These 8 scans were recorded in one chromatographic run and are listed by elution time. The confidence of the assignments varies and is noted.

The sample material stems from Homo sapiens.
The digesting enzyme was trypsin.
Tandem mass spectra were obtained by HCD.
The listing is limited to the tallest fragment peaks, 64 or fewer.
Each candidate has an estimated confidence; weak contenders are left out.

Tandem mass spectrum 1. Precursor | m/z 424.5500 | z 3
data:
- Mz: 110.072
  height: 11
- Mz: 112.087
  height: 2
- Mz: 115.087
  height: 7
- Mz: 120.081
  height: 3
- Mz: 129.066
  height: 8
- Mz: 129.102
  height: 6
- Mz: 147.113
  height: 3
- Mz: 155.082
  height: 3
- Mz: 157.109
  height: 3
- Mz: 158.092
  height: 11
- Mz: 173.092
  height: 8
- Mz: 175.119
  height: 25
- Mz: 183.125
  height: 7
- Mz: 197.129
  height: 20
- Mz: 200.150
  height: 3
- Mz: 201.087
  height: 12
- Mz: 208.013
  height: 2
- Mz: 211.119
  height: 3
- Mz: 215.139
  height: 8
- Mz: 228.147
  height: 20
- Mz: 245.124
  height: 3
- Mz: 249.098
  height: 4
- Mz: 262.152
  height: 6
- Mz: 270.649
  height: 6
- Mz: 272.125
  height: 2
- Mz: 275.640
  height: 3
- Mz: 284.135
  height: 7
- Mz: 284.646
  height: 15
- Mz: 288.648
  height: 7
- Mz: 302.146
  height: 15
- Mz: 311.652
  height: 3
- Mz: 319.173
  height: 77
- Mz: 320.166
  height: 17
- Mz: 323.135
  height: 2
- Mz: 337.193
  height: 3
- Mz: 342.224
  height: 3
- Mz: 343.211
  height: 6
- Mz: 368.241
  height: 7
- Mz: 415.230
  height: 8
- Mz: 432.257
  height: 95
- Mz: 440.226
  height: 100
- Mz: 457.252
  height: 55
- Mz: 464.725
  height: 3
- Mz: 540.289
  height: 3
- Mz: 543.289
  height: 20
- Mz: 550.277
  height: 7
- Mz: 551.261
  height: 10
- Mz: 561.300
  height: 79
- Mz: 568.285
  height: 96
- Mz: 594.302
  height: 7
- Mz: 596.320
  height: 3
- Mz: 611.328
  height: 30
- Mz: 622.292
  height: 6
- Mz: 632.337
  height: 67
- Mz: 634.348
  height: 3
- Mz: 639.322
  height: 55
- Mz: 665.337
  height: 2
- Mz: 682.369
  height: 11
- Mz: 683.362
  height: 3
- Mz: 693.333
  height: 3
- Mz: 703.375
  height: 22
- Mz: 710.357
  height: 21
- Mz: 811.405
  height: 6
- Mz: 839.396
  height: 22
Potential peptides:
  RAPDQAAEIGSR at M+1 0.90
Annotation: imm(R-NH3) 112.09 | y1-H2O 157.11 | y1-NH3 158.09 | internal-AE-CO 173.09 | y1 175.12 | a2 200.15 | internal-AE 201.09 | b2-NH3 211.12 | b2 228.15 | y2-NH3 245.12 | y2 262.15 | internal-AAE 272.13 | b5-H2O++ 275.64 | b5++ 284.65 | y3-NH3 302.15 | b6-NH3++ 311.65 | y3 319.17 | b6++ 320.17 | y4-NH3 415.23 | y4 432.26 | b4 440.23 | y9-H2O++ 464.73 | a5 540.29 | y5-H2O 543.29 | b5-H2O 550.28 | b5-NH3 551.26 | y5 561.30 | b5 568.29 | a6 611.33 | b6-NH3 622.29 | y6 632.34 | b6 639.32 | a7 682.37 | b7-NH3 693.33 | y7 703.38 | b7 710.36 | a8 811.41 | b8 839.40

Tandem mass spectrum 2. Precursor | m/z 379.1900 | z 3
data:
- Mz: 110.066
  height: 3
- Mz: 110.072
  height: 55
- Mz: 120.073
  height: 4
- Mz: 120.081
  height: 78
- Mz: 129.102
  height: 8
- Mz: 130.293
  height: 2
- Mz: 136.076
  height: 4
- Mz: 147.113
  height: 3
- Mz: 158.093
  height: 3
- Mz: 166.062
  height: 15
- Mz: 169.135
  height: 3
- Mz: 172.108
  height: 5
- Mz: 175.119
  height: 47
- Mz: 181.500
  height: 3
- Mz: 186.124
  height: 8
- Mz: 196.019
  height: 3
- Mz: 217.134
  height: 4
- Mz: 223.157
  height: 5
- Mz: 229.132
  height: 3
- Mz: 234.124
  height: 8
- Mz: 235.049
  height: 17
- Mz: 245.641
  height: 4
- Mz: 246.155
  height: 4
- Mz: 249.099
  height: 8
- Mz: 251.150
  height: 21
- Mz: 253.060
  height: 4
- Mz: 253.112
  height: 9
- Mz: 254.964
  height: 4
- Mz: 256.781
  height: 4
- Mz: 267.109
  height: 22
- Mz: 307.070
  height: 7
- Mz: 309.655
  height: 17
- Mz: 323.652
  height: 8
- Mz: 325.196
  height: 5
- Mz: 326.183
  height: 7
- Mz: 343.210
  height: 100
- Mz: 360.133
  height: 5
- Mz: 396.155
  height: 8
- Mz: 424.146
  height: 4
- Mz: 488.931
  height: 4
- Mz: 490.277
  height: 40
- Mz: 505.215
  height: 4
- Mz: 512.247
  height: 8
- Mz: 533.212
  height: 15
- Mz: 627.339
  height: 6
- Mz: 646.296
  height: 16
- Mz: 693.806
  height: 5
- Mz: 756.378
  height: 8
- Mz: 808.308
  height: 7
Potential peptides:
  LHQ[+0.9840]EHFPAR 0.90
Annotation: imm(H) 110.07 | imm(F) 120.08 | y1-NH3 158.09 | y3++ 172.11 | y1 175.12 | a2 223.16 | y2-NH3 229.13 | y4++ 245.64 | y2 246.16 | b2 251.15 | internal-HQ[+0.9840] 267.11 | b5++ 323.65 | y3-H2O 325.20 | y3-NH3 326.18 | y3 343.21 | internal-HQ[+0.9840]E 396.16 | y4 490.28 | internal-HQ[+0.9840]EH 533.21 | y5 627.34 | b5 646.30 | y6 756.38

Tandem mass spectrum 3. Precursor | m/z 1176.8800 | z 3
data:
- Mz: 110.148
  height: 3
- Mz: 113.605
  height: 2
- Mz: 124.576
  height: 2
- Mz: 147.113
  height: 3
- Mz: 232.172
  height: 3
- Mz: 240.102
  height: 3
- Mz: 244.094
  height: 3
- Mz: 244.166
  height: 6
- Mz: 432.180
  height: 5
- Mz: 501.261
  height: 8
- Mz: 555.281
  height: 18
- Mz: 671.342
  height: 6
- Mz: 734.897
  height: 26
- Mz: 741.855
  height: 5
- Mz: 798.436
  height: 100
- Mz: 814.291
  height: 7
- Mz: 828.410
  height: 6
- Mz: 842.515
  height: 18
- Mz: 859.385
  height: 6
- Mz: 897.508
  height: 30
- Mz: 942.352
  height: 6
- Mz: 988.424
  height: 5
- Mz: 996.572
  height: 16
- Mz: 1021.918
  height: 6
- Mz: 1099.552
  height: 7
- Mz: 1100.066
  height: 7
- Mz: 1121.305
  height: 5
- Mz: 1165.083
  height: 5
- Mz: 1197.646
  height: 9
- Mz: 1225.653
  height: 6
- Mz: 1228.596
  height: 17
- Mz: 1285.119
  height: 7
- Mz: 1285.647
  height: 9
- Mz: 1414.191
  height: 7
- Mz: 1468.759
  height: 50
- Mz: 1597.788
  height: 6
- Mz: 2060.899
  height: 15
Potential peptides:
  SENENQEQ[+0.9840]IEESKEQQEPSSGGSVVPTVQEPK 0.30
  SENENQEQIEESKEQQEPSSGGSVVPTVQEPK at M+1 0.20
  SENEN[+0.9840]QEQIEESKEQQEPSSGGSVVPTVQEPK 0.15
  SEN[+0.9840]ENQEQIEESKEQQEPSSGGSVVPTVQEPK 0.15
  other 0.20
Annotation under the best match: y1 147.11 | internal-EN 244.09 | y2 244.17 | y4 501.26 | internal-PTVQE 555.28 | y15++ 734.90 | y7 798.44 | b7-NH3 814.29 | y8 897.51 | b8-H2O 942.35 | y9 996.57 | b17-H2O++ 1021.92 | y21++ 1099.55 | y12 1197.65 | y23++ 1228.60 | y24++ 1285.12 | y26++ 1414.19 | y15 1468.76 | y16 1597.79

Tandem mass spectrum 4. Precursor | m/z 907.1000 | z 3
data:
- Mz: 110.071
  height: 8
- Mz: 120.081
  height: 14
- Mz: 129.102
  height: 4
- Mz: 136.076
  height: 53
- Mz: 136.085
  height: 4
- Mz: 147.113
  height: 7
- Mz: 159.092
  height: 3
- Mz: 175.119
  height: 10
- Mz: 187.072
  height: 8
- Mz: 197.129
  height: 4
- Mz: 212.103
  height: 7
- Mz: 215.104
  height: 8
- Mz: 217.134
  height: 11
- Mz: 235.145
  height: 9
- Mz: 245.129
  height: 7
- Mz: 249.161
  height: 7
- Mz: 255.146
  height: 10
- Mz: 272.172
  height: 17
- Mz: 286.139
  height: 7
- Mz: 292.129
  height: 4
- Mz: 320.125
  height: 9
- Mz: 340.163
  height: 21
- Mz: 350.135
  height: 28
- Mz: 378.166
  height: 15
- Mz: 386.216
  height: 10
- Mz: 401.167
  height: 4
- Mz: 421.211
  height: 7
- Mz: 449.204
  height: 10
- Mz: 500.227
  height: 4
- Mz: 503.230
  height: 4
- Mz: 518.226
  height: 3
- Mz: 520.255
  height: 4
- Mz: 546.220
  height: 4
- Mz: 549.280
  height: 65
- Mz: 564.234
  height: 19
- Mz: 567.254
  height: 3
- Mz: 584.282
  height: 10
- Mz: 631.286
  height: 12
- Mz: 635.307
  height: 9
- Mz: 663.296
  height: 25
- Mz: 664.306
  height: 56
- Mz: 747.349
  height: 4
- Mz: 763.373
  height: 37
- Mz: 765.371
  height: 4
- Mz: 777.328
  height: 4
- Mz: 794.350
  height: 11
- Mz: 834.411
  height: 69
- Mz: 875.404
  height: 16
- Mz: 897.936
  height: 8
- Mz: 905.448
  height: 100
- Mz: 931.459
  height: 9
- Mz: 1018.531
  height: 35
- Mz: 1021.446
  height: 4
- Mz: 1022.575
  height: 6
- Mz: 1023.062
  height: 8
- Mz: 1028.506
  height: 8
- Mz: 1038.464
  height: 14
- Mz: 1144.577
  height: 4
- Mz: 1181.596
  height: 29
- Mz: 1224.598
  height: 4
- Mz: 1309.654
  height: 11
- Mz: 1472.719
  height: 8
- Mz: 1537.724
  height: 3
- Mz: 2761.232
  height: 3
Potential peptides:
  GEYVDVPFPNQYQYIAAVDYNPR at M+1 0.90
Annotation: imm(F) 120.08 | imm(Y) 136.08 | y1 175.12 | b2 187.07 | internal-VP 197.13 | internal-PN 212.10 | internal-VD 215.10 | internal-PF-CO 217.13 | internal-PF 245.13 | y2-NH3 255.15 | y2 272.17 | internal-AVD 286.14 | internal-QY 292.13 | internal-PNQ 340.16 | b3 350.14 | internal-YVD 378.17 | y3 386.22 | a4 421.21 | b4 449.20 | b5-H2O 546.22 | y4 549.28 | b5 564.23 | internal-PFPNQ 584.28 | internal-PNQYQ 631.29 | a6 635.31 | b6 663.30 | y5 664.31 | internal-PFPNQY 747.35 | y6 763.37 | internal-PNQYQY 794.35 | y7 834.41 | y15-NH3++ 897.94 | y8 905.45 | y9 1018.53 | y17++ 1028.51 | y10 1181.60 | y11 1309.65 | y12 1472.72

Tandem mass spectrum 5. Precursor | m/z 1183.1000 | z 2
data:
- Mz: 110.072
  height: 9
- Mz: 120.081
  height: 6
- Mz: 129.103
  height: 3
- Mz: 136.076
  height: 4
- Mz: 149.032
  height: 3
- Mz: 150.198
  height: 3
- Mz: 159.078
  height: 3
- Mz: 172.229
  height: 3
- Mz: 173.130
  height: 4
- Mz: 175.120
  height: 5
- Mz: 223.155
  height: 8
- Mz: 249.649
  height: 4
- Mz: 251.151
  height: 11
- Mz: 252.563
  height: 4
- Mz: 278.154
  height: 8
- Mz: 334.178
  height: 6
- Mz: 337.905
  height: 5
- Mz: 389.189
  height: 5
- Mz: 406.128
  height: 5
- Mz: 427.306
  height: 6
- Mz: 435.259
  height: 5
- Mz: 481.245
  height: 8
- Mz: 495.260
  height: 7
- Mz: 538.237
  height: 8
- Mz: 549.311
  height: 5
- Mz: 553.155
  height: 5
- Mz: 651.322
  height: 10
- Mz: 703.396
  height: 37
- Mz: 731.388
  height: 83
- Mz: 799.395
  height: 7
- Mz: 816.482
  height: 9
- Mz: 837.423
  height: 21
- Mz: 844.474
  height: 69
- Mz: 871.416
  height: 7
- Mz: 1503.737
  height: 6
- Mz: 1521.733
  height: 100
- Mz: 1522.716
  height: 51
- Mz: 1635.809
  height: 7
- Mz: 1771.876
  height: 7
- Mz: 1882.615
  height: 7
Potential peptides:
  VYAFLHIPVQSASDSVLMEMK 0.90
Annotation: imm(H) 110.07 | imm(F) 120.08 | y1-H2O 129.10 | imm(Y) 136.08 | internal-SA 159.08 | internal-LH-CO 223.16 | internal-LH 251.15 | y2 278.15 | b3 334.18 | y3-H2O 389.19 | b4 481.25 | internal-YAFL 495.26 | y4 538.24 | y5 651.32 | a6 703.40 | b6 731.39 | a7 816.48 | y7 837.42 | b7 844.47 | y14 1521.73 | y16 1771.88

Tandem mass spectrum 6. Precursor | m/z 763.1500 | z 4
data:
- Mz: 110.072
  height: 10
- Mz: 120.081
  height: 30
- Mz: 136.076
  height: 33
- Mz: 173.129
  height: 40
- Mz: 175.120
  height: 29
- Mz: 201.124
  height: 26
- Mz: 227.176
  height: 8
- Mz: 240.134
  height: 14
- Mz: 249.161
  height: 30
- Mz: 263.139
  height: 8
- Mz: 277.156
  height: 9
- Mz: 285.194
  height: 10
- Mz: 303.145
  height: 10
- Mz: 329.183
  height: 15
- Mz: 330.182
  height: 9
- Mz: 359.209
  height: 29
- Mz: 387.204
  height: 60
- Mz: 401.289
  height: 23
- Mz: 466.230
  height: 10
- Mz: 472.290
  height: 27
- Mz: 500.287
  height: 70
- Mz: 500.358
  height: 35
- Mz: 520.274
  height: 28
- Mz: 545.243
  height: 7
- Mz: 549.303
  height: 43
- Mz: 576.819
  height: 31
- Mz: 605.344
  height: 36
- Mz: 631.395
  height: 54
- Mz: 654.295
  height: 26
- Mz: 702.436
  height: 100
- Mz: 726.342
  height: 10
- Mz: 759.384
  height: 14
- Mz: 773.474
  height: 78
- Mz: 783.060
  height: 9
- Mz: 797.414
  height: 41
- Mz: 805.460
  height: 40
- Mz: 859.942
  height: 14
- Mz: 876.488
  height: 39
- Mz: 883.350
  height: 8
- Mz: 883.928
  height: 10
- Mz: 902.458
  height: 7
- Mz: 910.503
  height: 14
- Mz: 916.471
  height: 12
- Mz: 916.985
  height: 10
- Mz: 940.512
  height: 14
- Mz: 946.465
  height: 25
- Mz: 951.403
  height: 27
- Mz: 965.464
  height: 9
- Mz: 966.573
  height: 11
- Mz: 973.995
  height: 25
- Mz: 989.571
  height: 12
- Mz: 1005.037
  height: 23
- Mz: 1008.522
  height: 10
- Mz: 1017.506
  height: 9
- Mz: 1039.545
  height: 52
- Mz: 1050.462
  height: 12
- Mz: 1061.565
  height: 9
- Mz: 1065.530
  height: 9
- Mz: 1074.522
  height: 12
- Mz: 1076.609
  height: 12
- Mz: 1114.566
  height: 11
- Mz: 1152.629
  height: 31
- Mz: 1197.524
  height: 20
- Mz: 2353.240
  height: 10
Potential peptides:
  ATRPEELLELLGGSHDLDSNQAAMVLIR at M+1 0.75
  ATRPEELLELLGGSHDLDSNQ[+0.9840]AAMVLIR 0.05
  ATRPEELLELLGGSHDLDSN[+0.9840]QAAMVLIR 0.05
Annotation under the best match: imm(H) 110.07 | y1 175.12 | internal-LL 227.18 | y3 401.29 | y4 500.36 | b9++ 520.27 | b10++ 576.82 | y5 631.40 | y6 702.44 | b21+++ 759.38 | y7 773.47 | b22+++ 783.06 | b7 797.41 | b16++ 859.94 | y17-NH3++ 883.93 | b8 910.50 | b18++ 974.00 | b19-H2O++ 1008.52 | b19++ 1017.51 | b9 1039.55 | b20-H2O++ 1065.53 | b20++ 1074.52 | b10 1152.63

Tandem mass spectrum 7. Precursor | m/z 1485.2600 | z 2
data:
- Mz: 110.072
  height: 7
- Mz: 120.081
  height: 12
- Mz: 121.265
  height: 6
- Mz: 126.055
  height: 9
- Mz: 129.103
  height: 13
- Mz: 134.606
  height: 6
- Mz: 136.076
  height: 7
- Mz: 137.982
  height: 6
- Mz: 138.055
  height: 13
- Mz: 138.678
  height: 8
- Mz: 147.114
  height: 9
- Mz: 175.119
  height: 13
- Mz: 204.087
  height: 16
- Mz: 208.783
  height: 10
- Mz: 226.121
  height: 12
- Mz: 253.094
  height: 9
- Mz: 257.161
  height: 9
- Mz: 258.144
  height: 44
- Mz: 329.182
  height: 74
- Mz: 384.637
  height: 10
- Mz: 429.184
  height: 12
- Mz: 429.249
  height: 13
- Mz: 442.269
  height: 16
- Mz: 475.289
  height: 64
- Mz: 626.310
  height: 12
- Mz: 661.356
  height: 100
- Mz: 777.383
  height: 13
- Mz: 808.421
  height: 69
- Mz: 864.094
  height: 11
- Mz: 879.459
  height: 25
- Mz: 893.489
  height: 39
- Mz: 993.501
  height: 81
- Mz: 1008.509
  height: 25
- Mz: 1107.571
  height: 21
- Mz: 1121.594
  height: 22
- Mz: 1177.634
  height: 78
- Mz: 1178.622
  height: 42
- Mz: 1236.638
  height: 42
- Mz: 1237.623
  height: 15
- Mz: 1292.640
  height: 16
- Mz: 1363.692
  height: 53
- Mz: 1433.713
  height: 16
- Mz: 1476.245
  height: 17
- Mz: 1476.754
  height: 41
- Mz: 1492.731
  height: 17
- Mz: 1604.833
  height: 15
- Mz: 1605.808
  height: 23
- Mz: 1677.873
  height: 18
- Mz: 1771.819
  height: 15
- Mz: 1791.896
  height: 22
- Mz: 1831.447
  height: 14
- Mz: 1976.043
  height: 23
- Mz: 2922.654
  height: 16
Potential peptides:
  SGLAIVSQHDLDQLQADAINAFGESLQK at M+1 0.90
Annotation: imm(H) 110.07 | imm(F) 120.08 | y1-H2O 129.10 | y1 147.11 | internal-HD 253.09 | y2-H2O 257.16 | b3 258.14 | b4 329.18 | b5 442.27 | y4 475.29 | y6 661.36 | y7 808.42 | y8 879.46 | b9 893.49 | y9 993.50 | b10 1008.51 | b11 1121.59 | y11 1177.63 | b12 1236.64 | y12 1292.64 | y13 1363.69 | parent-NH3++ 1476.25 | parent-NH3++ isotope 1476.75 | y15 1604.83 | b15 1605.81 | b17 1791.90 | b19 1976.04

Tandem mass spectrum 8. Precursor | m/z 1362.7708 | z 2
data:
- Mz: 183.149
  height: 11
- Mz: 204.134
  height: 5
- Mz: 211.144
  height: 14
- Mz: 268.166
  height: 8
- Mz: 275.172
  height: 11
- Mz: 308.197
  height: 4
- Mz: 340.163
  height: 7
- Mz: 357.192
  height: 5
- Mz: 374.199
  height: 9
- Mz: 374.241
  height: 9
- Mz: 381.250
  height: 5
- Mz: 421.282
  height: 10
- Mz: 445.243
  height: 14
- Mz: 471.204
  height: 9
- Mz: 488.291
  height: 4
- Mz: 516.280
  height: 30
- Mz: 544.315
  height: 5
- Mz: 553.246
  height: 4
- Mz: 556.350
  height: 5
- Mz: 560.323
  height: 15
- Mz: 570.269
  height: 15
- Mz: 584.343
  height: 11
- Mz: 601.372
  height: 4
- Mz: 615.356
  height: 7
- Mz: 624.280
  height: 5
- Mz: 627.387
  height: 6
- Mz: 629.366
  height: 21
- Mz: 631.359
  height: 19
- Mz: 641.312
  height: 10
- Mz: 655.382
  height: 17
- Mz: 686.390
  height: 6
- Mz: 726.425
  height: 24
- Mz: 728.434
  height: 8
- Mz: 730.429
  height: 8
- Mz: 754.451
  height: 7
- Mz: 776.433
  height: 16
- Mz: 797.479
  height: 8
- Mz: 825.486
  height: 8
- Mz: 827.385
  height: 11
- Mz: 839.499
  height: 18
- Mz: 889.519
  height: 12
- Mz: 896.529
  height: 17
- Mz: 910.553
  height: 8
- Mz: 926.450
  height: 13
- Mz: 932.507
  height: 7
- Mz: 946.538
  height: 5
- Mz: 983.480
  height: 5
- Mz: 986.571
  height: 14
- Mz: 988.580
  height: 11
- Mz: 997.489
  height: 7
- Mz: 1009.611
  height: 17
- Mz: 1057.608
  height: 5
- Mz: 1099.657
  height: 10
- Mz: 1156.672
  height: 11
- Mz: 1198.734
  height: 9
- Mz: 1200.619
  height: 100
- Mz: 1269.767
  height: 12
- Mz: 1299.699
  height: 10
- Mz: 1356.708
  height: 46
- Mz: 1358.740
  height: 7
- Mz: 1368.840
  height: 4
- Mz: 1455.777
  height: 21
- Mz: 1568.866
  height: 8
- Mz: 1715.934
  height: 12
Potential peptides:
  VAPLPLYAAIFLVGVPGNAMVAWVAGK 0.99
Annotation: internal-PL-CO 183.15 | y2 204.13 | internal-PL 211.14 | b3 268.17 | y3 275.17 | internal-PLP 308.20 | internal-PGNA 340.16 | internal-VAW 357.19 | y4 374.24 | b4 381.25 | internal-PLPL 421.28 | internal-PLYA 445.24 | internal-PGNAM 471.20 | internal-PLYAA 516.28 | y5 560.32 | internal-PGNAMV 570.27 | internal-PLPLY 584.34 | internal-PLYAAI 629.37 | y6 631.36 | internal-PLPLYA 655.38 | y7 730.43 | b7 754.45 | y16-NH3++ 776.43 | b8 825.49 | b9 896.53 | y9 932.51 | b10 1009.61 | b11 1156.67 | y12 1200.62 | b12 1269.77 | y13 1299.70 | y14 1356.71 | b13 1368.84 | y15 1455.78 | y16 1568.87 | y17 1715.93